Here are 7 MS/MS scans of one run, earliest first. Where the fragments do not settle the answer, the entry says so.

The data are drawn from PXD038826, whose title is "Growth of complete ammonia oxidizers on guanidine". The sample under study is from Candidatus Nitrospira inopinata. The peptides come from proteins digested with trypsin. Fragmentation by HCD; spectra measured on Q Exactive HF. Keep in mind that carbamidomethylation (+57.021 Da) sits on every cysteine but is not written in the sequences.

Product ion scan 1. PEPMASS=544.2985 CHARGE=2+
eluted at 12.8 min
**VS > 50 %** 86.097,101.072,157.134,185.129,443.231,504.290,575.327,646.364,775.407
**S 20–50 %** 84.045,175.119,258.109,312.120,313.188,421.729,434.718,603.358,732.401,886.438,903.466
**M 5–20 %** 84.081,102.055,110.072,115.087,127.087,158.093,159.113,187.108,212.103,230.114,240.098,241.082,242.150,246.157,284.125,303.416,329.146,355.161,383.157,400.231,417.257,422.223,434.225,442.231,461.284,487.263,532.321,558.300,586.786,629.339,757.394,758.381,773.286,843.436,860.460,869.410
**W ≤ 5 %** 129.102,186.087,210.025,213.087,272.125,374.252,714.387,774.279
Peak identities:
mz,ion
157.134,a2
101.072,Q immonium
646.364,y6
775.407,y7
575.327,y5
443.231,y8-H2O++
504.290,y4
86.097,L/I immonium
185.129,b2
175.119,y1
84.045,E-H2O immonium
258.109,internal QE
313.188,b3
903.466,y8
886.438,y8-NH3
246.157,y2
242.150,internal LQ
758.381,y7-NH3
487.263,y4-NH3
230.114,internal AAS
417.257,y3
329.146,internal QEA
240.098,internal QE-H2O
558.300,y5-NH3
629.339,y6-NH3
442.231,b4
158.093,y1-NH3
102.055,E immonium
400.231,y3-NH3
212.103,internal AAS-H2O
757.394,y7-H2O
272.125,internal EAA
Call: ALQEAASK(carb)AR - fairly confident
Theoretical neutral mass: 1086.5782 Da

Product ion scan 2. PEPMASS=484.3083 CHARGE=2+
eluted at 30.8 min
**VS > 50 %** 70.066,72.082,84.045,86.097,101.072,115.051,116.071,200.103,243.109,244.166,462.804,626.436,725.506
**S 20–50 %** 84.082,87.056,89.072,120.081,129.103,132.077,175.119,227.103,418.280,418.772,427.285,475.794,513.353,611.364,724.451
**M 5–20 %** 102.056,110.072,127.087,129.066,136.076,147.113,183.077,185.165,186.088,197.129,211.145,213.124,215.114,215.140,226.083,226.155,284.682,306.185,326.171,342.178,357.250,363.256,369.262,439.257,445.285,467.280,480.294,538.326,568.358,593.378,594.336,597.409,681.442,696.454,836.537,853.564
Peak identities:
mz,ion
725.506,y6
626.436,y5
70.066,P immonium
101.072,Q immonium
86.097,L/I immonium
243.109,b2
244.166,y2
84.045,Q-NH3 immonium
72.082,V immonium
115.051,b1
418.772,y7-NH3++
84.082,K-NH3 immonium
87.056,a1
513.353,y4
611.364,b5
129.103,y1-H2O
475.794,prec-NH3++
427.285,y7++
724.451,b6
226.155,y2-H2O
836.537,y7-NH3
306.185,b5++
696.454,a6
147.113,y1
342.178,b3
215.114,a2
226.083,b2-NH3
363.256,y6++
357.250,y3
853.564,y7
369.262,internal VLR
211.145,internal LP
594.336,b5-NH3
Call: (carb)-AQVLRLPK - fairly confident
Theoretical neutral mass: 966.5974 Da

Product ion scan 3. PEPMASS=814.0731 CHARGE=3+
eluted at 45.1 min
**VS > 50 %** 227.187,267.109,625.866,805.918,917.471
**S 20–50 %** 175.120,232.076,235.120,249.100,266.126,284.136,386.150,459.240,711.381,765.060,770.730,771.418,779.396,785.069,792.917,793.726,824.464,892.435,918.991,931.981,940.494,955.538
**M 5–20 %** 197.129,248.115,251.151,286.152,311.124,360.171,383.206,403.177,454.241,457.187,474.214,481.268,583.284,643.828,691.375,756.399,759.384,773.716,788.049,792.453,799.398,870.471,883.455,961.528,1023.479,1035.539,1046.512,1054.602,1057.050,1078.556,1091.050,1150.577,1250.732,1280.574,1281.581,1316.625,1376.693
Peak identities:
mz,ion
917.471,y8
175.120,y1
459.240,y8++
892.435,b8
1046.512,y9
1023.479,b9
1281.581,b11 13C
691.375,y6
1280.574,b11
Call: MFADRLSAMQELEPEQSSTLR as its M+1 isotope - leaning

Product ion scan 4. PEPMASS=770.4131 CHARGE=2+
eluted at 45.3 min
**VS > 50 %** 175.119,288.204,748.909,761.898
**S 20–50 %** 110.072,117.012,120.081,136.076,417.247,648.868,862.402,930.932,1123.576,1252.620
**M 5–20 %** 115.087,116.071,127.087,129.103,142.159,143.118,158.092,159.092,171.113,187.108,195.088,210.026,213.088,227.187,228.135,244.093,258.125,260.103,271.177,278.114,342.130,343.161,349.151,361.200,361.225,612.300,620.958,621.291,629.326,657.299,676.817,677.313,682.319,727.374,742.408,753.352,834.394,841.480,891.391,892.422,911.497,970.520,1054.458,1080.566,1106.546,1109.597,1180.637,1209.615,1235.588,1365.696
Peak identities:
mz,ion
761.898,prec-NH3++
288.204,y2
175.119,y1
417.247,y3
1123.576,b10
1252.620,b11
648.868,y11++
911.497,b8
629.326,y5
244.093,b2
970.520,y8
271.177,y2-NH3
841.480,y7
742.408,y6
612.300,y5-NH3
1106.546,b10-NH3
342.130,internal PDE
343.161,b3
1180.637,y10-NH3
1235.588,b11-NH3
158.092,y1-NH3
682.319,b6-NH3
171.113,internal VA
143.118,internal VA-CO
1109.597,y9-NH3
1365.696,b12
213.088,internal PD
Call: (carb)-AEVAREVLPDELR - fairly confident
Theoretical neutral mass: 1538.8053 Da

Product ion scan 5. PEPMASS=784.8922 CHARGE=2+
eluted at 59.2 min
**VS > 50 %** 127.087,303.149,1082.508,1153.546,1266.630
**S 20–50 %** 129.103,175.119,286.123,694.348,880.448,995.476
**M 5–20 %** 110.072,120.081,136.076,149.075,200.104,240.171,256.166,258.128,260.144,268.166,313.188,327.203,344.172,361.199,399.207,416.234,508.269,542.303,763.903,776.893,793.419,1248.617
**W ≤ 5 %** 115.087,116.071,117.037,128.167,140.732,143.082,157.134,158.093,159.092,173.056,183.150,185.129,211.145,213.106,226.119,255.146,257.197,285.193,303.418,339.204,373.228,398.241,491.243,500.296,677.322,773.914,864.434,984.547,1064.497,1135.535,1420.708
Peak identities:
mz,ion
1266.630,y10
1153.546,y9
1082.508,y8
303.149,b2
880.448,y6
286.123,b2-NH3
175.119,y1
694.348,y4
995.476,y7
416.234,b3
399.207,b3-NH3
508.269,y3
361.199,y2
793.419,y5
120.081,F immonium
1248.617,y10-H2O
344.172,y2-NH3
157.134,internal LA-CO
1135.535,y9-H2O
677.322,y4-NH3
159.092,W immonium
1420.708,y11-NH3
491.243,y3-NH3
158.093,y1-NH3
185.129,internal LA
285.193,internal K(carb)L
257.197,internal K(carb)L-CO
1064.497,y8-H2O
Call: MK(carb)LASDSVWFWR - fairly confident
Theoretical neutral mass: 1567.7606 Da

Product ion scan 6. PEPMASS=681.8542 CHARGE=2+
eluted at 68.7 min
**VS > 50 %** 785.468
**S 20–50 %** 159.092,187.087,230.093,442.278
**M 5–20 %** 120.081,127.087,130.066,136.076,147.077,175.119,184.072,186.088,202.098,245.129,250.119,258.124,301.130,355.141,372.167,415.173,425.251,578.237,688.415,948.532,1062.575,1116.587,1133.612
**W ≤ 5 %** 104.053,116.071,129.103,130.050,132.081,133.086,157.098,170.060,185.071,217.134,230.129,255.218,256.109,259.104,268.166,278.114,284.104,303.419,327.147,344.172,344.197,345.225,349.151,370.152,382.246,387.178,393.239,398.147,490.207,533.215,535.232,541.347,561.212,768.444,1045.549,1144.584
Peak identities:
mz,ion
785.468,y7
442.278,y4
230.093,b1
159.092,W immonium
301.130,b2
425.251,y4-NH3
948.532,y8
1133.612,y10
1062.575,y9
175.119,y1
415.173,b3
202.098,a1
120.081,F immonium
688.415,y6
250.119,internal NY-CO
578.237,b4
245.129,internal PF
136.076,Y immonium
186.088,internal AN
1116.587,y10-NH3
393.239,y7++
1045.549,y9-NH3
541.347,y5
344.197,internal PFV
349.151,internal ANY
387.178,a3
268.166,internal PGI
398.147,b3-NH3
217.134,internal PF-CO
278.114,internal NY
561.212,b4-NH3
768.444,y7-NH3
345.225,y3
Call: (carb)-WANYPFVPGIR - fairly confident
Theoretical neutral mass: 1361.6881 Da

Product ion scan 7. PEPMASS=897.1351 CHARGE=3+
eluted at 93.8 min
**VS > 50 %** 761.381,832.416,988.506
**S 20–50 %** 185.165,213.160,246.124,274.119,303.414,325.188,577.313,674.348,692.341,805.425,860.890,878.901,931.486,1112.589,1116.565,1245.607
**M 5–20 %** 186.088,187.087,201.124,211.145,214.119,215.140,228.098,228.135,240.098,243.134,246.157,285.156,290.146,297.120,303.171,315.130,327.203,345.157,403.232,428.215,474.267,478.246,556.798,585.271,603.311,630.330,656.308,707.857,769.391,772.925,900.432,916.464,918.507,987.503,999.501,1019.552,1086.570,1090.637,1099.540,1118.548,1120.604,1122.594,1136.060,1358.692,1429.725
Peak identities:
mz,ion
832.416,y8
988.506,y10
761.381,y7
213.160,b2
1116.565,y11
185.165,a2
1245.607,y12
931.486,y9
674.348,y6
1112.589,b10
474.267,y4
290.146,y2
603.311,y5
1358.692,y13
428.215,internal INEA
315.130,internal NEA
1099.540,y11-NH3
297.120,internal NEA-H2O
656.308,internal PMINEA
228.135,internal IN
999.501,b9
285.156,internal QGV
585.271,internal PMINE
243.134,internal LE
1429.725,y14
215.140,internal LE-CO
403.232,y3
186.088,internal QG
Call: VLMPMINEAIFALEQGVASAEAIDR as its M+1 isotope - confident
Theoretical neutral mass: 2687.3663 Da